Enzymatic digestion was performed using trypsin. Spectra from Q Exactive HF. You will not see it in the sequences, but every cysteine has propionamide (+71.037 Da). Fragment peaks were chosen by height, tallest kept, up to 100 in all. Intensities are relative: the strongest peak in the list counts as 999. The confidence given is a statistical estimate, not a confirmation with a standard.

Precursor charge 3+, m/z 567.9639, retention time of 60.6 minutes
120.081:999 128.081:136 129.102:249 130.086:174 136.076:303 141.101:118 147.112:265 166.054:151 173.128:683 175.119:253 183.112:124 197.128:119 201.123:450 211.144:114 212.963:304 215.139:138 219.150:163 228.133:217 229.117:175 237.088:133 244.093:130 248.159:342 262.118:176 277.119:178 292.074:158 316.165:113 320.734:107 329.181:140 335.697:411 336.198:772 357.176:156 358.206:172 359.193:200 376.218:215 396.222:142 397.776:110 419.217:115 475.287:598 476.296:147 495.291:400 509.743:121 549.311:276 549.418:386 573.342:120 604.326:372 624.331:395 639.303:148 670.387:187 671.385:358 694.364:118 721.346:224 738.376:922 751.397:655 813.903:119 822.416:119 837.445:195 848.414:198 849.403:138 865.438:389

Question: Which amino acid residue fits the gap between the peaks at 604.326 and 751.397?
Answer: The peaks are 147.071 apart, matching phenylalanine (F) with residue mass 147.068.

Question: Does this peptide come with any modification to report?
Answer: No modifications to list.

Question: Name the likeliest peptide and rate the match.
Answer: VPANLENVNFEVQTK 98%

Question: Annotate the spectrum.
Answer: immonium F = 120.08 | y(1)-H2O = 129.10 | y(1)-NH3 = 130.09 | y(1) = 147.11 | b(2) = 197.13 | internal EV-CO = 201.12 | internal NL = 228.13 | internal EV = 229.12 | internal EN = 244.09 | y(2) = 248.16 | internal NF = 262.12 | internal FE = 277.12 | internal VQT = 329.18 | internal NLE = 357.18 | y(3)-H2O = 358.21 | y(3)-NH3 = 359.19 | y(3) = 376.22 | internal PANL = 396.22 | y(4) = 475.29 | b(5) = 495.29 | y(5) = 604.33 | b(6) = 624.33 | internal PANLEN = 639.30 | b(7)-NH3 = 721.35 | b(7) = 738.38 | y(6) = 751.40 | b(8) = 837.45 | y(7)-NH3 = 848.41 | y(7) = 865.44

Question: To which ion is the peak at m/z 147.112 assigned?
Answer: The annotation at m/z 147.112 is y(1), which stands for the last residue (K), charge 1+.

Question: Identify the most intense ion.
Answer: mz=120.081; ion=immonium F; description=the immonium ion of phenylalanine

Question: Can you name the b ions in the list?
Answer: b2, b5, b6, b7 and b8.